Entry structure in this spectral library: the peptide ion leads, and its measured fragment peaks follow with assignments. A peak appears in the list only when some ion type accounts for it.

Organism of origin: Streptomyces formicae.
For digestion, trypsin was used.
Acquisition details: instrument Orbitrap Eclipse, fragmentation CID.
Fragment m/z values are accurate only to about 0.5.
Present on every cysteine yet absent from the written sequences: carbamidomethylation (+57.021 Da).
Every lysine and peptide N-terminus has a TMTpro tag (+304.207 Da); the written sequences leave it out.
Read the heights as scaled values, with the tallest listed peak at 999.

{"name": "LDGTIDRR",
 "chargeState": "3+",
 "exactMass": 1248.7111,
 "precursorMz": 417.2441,
 "ms2": [[166.04, 409, "y2++"], [175.12, 67, "y1"], [331.21, 89, "y2"], [359.22, 999, "y6++"], [402.52, 89, "b5++"], [411.29, 341, "p-H2O+++"], [429.23, 47, "y3-NH3"], [446.19, 20, "y3"], [533.32, 495, "b2"], [534.26, 69, "b2 isotope"], [590.36, 28, "b3"], [691.43, 44, "b4"], [919.50, 211, "b6"], [920.58, 64, "b6 isotope"]]}
Reliability: 0.99

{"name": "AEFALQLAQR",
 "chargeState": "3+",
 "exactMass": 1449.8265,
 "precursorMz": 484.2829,
 "ms2": [[175.06, 106, "y1"], [286.09, 43, "y2-NH3"], [303.15, 249, "y2"], [308.18, 78, "y5++"], [362.22, 395, "b4++"], [364.72, 169, "y6++"], [374.20, 612, "y3"], [375.21, 82, "y3 isotope"], [400.42, 31, "y7++"], [418.83, 999, "b5++"], [469.25, 27, "y4-H2O"], [470.20, 112, "y4-NH3"], [505.27, 46, "b2"], [539.27, 824, "b7++"], [574.84, 530, "b8++"], [615.34, 398, "y5"], [616.25, 60, "y5 isotope"], [638.82, 32, "b9++"], [652.33, 143, "b3"], [653.33, 36, "b3 isotope"], [723.43, 632, "b4"], [724.39, 129, "b4 isotope"], [728.44, 70, "y6"], [836.49, 95, "b5"], [964.51, 69, "b6"]]}
Reliability: 0.99